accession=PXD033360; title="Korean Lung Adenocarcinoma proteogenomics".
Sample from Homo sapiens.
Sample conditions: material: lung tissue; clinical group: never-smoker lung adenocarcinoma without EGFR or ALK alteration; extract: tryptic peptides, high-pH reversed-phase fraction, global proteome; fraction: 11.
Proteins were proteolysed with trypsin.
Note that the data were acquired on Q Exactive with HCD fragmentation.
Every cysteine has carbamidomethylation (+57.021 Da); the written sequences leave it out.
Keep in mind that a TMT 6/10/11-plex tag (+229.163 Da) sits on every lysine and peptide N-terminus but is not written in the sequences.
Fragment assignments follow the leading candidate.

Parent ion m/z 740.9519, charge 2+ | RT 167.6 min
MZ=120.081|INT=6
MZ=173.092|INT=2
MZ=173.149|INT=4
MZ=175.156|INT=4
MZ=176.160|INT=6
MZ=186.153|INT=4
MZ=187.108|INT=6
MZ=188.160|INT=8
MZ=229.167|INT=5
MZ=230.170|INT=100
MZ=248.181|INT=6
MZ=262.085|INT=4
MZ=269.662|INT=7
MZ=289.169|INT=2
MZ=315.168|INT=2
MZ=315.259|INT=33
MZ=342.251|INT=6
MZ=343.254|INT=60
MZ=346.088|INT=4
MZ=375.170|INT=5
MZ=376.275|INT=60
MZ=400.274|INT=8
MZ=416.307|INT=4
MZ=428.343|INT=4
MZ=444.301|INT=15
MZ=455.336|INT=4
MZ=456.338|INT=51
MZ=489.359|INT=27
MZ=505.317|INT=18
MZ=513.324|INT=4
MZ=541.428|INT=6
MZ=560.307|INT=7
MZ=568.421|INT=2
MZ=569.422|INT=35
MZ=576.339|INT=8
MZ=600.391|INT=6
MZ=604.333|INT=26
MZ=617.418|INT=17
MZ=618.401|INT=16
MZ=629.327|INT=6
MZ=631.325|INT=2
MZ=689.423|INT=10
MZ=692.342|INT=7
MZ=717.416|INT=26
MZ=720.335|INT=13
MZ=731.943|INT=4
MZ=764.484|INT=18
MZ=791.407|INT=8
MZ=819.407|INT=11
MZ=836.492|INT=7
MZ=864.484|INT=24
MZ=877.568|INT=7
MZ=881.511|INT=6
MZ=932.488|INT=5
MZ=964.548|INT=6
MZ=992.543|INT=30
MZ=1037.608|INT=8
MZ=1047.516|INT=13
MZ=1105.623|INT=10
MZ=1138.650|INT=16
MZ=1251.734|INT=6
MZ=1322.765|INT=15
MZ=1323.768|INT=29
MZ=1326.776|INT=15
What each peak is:
y1	376.275
y2	489.359
y3	617.418
y4	764.484
y5	877.568
y6	1037.608
y7	1138.650
b1	343.254
b2	444.301
b3	604.333
b4	717.416
b5	864.484
b6	992.543
b7	1105.623
y3-NH3	600.391
a1	315.259
a2	416.307
a3	576.339
a4	689.423
a5	836.492
a6	964.548
precursor-H2O 2+	731.943
TC internal	262.085
TCL internal	375.170
immonium F	120.081
tag ion	230.170
Assignment: LTCLFQIK - 99%
Mods: only the fixed ones
Calculated monoisotopic mass: 1479.8889 Da
Precursor mass error: +0.2 ppm
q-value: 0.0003
Protein's organism: Homo sapiens
Precursor neutral mass: 1479.889 Da